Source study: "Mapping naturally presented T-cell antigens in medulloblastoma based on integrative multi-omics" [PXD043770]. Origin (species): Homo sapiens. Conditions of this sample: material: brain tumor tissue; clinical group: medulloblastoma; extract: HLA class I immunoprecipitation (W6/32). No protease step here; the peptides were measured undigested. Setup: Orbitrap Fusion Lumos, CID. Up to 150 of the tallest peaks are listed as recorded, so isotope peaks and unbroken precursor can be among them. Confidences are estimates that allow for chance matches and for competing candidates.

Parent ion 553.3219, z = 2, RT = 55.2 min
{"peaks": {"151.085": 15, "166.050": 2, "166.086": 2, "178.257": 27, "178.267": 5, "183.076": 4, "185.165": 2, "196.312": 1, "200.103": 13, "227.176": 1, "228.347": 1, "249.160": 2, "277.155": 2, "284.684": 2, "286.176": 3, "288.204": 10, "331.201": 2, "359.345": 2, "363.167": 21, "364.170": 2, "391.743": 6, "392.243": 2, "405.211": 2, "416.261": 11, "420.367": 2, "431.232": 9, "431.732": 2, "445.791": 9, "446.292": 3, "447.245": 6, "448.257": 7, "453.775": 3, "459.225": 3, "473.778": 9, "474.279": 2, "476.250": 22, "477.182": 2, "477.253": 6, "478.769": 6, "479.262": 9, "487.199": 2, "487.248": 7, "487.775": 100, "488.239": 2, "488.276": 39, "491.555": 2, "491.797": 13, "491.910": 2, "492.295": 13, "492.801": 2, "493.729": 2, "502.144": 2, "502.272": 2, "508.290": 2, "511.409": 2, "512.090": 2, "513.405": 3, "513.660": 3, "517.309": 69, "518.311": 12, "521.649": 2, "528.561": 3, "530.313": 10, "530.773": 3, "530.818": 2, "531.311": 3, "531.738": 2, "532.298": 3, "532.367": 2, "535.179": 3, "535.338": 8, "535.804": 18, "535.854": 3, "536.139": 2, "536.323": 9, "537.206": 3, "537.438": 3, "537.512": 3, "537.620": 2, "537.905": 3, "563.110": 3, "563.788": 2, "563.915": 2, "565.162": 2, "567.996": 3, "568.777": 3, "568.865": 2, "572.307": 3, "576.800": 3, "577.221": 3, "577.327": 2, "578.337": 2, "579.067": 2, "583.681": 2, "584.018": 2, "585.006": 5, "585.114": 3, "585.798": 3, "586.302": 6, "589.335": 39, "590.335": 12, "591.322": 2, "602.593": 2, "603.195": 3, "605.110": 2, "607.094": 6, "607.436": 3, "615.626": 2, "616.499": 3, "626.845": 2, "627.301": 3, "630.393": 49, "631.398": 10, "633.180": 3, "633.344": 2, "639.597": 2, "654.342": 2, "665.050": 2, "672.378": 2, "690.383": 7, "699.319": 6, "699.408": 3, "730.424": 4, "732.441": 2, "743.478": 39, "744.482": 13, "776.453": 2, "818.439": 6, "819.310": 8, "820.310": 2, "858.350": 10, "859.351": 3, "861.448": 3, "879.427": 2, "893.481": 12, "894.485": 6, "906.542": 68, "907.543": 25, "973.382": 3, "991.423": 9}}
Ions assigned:
288.204: y2 +RI
416.261: y3 +Q
517.309: y4 +T
630.393: y5 +I
743.478: y6 +L
906.542: y7 +Y
453.775: y7++
200.103: b2 +AQ
363.167: b3 +Y
476.250: b4 +L
589.335: b5 +I
690.383: b6 +T
818.439: b7 +Q
487.775: b8++ +R
183.076: b2-NH3
459.225: b4-NH3
572.307: b5-NH3
672.378: b6-H2O
478.769: b8-H2O++
479.262: b8-NH3++
448.257: a4
227.176: LI internal
249.160: YL-CO internal
277.155: YL internal
405.211: QYL internal
364.170: b3 13C
477.253: b4 13C
488.276: b8++ 13C
518.311: y4 13C
590.335: b5 13C
631.398: y5 13C
744.482: y6 13C
907.543: y7 13C
Possible peptides:
1. AQYLITQRI (confidence 99%)
Elemental formula: C50H84N14O14 | Monoisotopic mass: 1104.6291 Da | Share of listed intensity explained: 59% | Cleavages seen: 7 of 8 | From protein: RNA-binding protein Nova-1 (NOVA1, P51513) | Residues: 484-492 | Taxon: Homo sapiens | Order taken from the database: A1-Q2